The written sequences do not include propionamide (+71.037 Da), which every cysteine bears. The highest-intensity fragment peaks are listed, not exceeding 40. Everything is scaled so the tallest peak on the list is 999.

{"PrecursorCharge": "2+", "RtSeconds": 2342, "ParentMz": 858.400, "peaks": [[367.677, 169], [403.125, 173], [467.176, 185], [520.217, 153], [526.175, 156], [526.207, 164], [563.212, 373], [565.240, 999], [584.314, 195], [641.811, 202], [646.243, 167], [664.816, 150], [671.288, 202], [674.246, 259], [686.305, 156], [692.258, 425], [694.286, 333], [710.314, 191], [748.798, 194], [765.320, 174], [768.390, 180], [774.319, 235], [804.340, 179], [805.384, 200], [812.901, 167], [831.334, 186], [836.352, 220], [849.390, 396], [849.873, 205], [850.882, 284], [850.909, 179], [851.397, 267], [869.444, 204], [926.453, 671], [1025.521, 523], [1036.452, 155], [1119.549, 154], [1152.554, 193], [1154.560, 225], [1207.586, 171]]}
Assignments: nothing assigned
Call: not identified
Precursor neutral mass: 1714.785 Da

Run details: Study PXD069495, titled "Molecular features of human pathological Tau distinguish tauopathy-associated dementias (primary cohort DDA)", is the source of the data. The sample originates from Homo sapiens. Sample details: material: cerebral cortex; clinical group: chronic traumatic encephalopathy; extract: sarkosyl-insoluble fraction. The proteins underwent trypsin digestion. The measurements were made on timsTOF Pro.